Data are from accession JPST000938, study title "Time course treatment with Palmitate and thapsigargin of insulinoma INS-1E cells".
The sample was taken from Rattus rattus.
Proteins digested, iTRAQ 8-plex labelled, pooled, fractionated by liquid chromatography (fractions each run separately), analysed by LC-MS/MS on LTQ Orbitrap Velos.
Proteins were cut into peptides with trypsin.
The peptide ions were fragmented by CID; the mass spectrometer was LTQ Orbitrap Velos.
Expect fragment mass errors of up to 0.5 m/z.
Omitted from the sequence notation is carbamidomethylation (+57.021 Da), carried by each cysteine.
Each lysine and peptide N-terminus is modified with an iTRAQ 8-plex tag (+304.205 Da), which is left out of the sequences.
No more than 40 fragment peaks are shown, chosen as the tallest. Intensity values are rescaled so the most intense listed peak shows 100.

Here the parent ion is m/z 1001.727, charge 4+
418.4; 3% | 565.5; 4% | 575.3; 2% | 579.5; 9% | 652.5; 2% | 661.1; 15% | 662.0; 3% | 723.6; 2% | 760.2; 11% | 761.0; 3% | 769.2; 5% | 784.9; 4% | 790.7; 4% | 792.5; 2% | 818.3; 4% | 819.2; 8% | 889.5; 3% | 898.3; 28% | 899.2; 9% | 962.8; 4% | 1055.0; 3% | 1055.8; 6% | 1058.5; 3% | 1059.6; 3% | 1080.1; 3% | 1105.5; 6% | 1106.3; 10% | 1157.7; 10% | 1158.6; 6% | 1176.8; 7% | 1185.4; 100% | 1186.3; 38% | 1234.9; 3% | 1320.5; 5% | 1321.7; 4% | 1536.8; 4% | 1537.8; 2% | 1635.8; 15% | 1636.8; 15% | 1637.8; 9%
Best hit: IGEFCM(ox)VYSEVPNFSEPNPEYNTQQASNK, probable, 90%
Mods: oxidation on M6; Elemental formula: C161[13C]14H263N43[15N]2O58S2; Monoisotopic mass: 4002.8865 Da; Intensity explained: 64%; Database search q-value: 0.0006; Neutral mass: 4002.879 Da
Fragment ions:
418.4; 3% (b1+) | 565.5; 4% (y2+) | 575.3; 2% (n/a) | 579.5; 9% (b7++) | 652.5; 2% (y3+) | 661.1; 15% (b8++) | 662.0; 3% (n/a) | 723.6; 2% (y4+) | 760.2; 11% (n/a) | 761.0; 3% (n/a) | 769.2; 5% (n/a) | 784.9; 4% (n/a) | 790.7; 4% (n/a) | 792.5; 2% (y11++) | 818.3; 4% (n/a) | 819.2; 8% (n/a) | 889.5; 3% (n/a) | 898.3; 28% (y13++) | 899.2; 9% (n/a) | 962.8; 4% (y14++) | 1055.0; 3% (n/a) | 1055.8; 6% (n/a) | 1058.5; 3% (b6+) | 1059.6; 3% (n/a) | 1080.1; 3% (n/a) | 1105.5; 6% (b16++) | 1106.3; 10% (n/a) | 1157.7; 10% (b7+) | 1158.6; 6% (b7+ M+1) | 1176.8; 7% (n/a) | 1185.4; 100% (y18++) | 1186.3; 38% (n/a) | 1234.9; 3% (y19++) | 1320.5; 5% (b8+) | 1321.7; 4% (b8+ M+1) | 1536.8; 4% (b10+) | 1537.8; 2% (b10+ M+1) | 1635.8; 15% (b11+) | 1636.8; 15% (b11+ M+1) | 1637.8; 9% (n/a)